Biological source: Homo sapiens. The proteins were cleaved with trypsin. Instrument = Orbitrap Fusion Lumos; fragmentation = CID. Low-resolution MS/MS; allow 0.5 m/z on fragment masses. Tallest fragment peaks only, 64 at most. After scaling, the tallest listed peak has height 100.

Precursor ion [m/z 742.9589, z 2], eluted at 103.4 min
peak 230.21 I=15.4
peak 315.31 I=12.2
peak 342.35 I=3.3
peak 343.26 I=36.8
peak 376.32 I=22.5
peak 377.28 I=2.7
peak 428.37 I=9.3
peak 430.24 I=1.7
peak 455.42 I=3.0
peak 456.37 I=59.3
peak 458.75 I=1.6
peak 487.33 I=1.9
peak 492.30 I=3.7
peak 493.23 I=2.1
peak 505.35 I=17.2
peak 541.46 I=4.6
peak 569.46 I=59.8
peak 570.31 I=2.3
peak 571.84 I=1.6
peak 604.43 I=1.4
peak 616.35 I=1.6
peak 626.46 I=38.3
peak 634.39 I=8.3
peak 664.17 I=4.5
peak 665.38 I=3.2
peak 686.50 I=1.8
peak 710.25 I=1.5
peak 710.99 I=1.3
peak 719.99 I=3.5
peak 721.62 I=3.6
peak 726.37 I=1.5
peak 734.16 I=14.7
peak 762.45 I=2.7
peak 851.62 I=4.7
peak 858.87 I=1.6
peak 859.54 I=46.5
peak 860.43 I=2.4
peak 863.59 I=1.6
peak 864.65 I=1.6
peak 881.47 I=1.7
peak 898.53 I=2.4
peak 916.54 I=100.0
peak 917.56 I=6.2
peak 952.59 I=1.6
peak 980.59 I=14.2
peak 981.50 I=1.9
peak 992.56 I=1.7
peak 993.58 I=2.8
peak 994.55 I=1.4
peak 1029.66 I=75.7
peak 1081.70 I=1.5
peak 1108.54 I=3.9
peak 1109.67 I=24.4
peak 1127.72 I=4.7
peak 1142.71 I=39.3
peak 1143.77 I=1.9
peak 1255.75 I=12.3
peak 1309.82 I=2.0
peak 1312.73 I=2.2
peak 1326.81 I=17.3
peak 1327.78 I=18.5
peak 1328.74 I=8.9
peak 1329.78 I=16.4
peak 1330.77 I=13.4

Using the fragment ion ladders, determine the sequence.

Precursor record: m/z 742.9589 | charge 2+ | neutral mass 1483.903 Da.

Starting from water plus a proton (19.018), the y series reads from the C-terminus:
y1 376.32: +357.30 = K(+229.16)
y2 505.35: +129.03 = E
y3 634.39: +129.04 = E
y4 762.45: +128.06 = Q
y5 859.54: +97.09 = P
y6 916.54: +57.00 = G
y7 1029.66: +113.12 = L/I
y8 1142.71: +113.05 = L/I
Mass difference, last y ion to MH+: 342.20 = L/I with the terminal +229.16

Start at 1.007 (a proton) and follow the b series from the N-terminus:
b1 343.26: +342.25 = L/I with the terminal +229.16
b2 456.37: +113.11 = L/I
b3 569.46: +113.09 = L/I
b4 626.46: +57.00 = G
b6 851.62: +225.16 = possibly P + Q
b7 980.59: +128.97 = E
b8 1109.67: +129.08 = E
Remainder from the last b ion to MH+ minus water: 357.23 = K(+229.16)

So the match is [TMT6plex]-LILGPQEEK[TMT6plex], and its mass works out to 1483.902 Da. The mass differences alone cannot distinguish L from I.

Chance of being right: 99%
Assigned peaks: 315.31: a1 | 343.26: b1 | 376.32: y1 | 377.28: y1+i | 428.37: a2 | 456.37: b2 | 505.35: y2 | 541.46: a3 | 569.46: b3 | 570.31: b3+i | 626.46: b4 | 634.39: y3 | 734.16: parent-18(2+) | 762.45: y4 | 851.62: b6 | 859.54: y5 | 860.43: y5+i | 898.53: y6-18 | 916.54: y6 | 917.56: y6+i | 980.59: b7 | 981.50: b7+i | 1029.66: y7 | 1109.67: b8 | 1142.71: y8 | 1143.77: y8+i